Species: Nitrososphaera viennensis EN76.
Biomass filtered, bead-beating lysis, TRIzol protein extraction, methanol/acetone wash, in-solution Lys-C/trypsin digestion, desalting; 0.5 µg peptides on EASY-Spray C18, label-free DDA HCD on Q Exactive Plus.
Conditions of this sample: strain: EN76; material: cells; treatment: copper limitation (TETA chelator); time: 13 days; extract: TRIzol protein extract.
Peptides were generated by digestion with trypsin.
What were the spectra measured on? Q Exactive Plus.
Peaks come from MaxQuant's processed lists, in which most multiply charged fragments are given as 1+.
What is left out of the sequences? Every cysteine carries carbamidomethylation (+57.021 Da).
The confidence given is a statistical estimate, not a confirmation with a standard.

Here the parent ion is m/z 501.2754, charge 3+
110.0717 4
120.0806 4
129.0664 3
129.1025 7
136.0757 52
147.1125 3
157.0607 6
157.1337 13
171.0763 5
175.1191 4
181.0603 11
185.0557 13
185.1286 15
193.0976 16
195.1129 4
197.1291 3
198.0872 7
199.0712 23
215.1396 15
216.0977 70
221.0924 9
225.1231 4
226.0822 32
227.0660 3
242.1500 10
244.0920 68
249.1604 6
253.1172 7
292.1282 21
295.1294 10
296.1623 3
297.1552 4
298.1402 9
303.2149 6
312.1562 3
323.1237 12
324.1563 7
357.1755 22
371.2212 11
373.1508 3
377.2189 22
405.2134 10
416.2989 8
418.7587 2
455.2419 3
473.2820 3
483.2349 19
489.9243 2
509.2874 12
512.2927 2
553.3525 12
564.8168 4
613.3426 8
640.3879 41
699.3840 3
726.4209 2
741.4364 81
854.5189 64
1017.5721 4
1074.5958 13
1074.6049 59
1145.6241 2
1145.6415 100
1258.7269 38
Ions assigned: imm. H at 110.0717; int(AG) at 129.0664; y1-H2O at 129.1025; imm. Y at 136.0757; y1 at 147.1125; int(LA-CO) at 157.1337; int(LA) at 185.1286; int(GY-CO) at 193.0976; int(IT-H2O) at 197.1291; int(IT) at 215.1396; a2 at 216.0977; int(GY) at 221.0924; b2-H2O at 226.0822; b2-NH3 at 227.0660; int(LAG) at 242.1500; b2 at 244.0920; int(AGY) at 292.1282; y2 at 303.2149; b3 at 357.1755; y6++ at 371.2212; int(LAGY) at 405.2134; y3 at 416.2989; y7-H2O++ at 418.7587; y4 at 553.3525; y10-NH3++ at 564.8168; y5 at 640.3879; y6 at 741.4364; y7 at 854.5189; y8 at 1017.5721; y9 at 1074.6049; y10 at 1145.6415; y11 at 1258.7269
Best candidate: NELAGYITSHLRK (almost certain)
Mass error: -0.3 ppm | Explained intensity: 77% | Cleavages seen: 11 of 12 | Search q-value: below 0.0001 | Protein: 30S ribosomal protein S17e (rps17e, A0A060HI72) | Location: 43-55 | Organism: Nitrososphaera viennensis | Precursor neutral mass: 1500.804 Da | Order not fixed by the main ion series: N1-E2